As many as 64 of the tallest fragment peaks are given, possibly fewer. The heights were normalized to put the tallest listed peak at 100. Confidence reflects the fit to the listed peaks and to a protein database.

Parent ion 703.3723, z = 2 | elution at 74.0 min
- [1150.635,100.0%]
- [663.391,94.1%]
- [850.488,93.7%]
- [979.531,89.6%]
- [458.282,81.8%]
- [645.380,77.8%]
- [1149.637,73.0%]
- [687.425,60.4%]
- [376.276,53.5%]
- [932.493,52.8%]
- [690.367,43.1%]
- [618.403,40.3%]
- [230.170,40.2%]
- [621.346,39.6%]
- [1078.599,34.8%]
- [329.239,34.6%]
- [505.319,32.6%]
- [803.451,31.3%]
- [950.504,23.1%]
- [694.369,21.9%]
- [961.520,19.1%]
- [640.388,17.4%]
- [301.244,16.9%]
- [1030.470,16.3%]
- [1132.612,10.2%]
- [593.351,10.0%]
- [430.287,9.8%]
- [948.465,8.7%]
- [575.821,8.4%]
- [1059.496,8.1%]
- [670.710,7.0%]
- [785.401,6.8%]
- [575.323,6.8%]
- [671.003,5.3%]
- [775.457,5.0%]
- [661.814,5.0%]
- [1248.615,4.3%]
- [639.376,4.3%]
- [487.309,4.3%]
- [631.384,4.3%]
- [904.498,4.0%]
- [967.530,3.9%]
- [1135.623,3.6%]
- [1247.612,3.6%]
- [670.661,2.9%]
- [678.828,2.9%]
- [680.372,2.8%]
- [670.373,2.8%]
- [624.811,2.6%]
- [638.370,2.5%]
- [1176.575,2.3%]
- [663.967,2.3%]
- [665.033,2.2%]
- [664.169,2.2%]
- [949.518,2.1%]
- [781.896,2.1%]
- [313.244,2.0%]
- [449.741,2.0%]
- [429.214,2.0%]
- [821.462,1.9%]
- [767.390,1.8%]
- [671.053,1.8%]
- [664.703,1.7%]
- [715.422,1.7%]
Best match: (tmt)-VEYS(ph)IEK(tmt) - 99%
Calculated monoisotopic mass: 1404.7307 Da | Explained intensity: 59% | Bond coverage: 6 of 6 | Protein: Alternative splicing factor ASF-1, putative (PF3D7_1119800, Q8IIG9) | Protein's organism: Plasmodium falciparum | Residues whose order the peaks leave open: none
Peak identities: 850.49 is y(5)-98; 979.53 is y(6)-98; 458.28 is b(2); 687.43 is y(4)-98; 376.28 is y(1); 932.49 is b(6)-98; 690.37 is b(4)-98; 618.40 is y(3); 230.17 is tag ion; 621.35 is b(3); 329.24 is b(1); 505.32 is y(2); 803.45 is b(5)-98; 694.37 is parent-18^2; 301.24 is a(1); 1030.47 is b(6); 593.35 is a(3); 430.29 is a(2); 948.47 is y(5); 1059.50 is y(6)-18; 785.40 is y(4); 487.31 is y(2)-18; 767.39 is y(4)-18

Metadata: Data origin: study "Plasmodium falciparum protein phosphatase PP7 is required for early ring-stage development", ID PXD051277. In terms of species, the sample is from Plasmodium falciparum 3D7. Protease: trypsin. The measurements used Orbitrap Eclipse as the mass spectrometer and CID for fragmentation.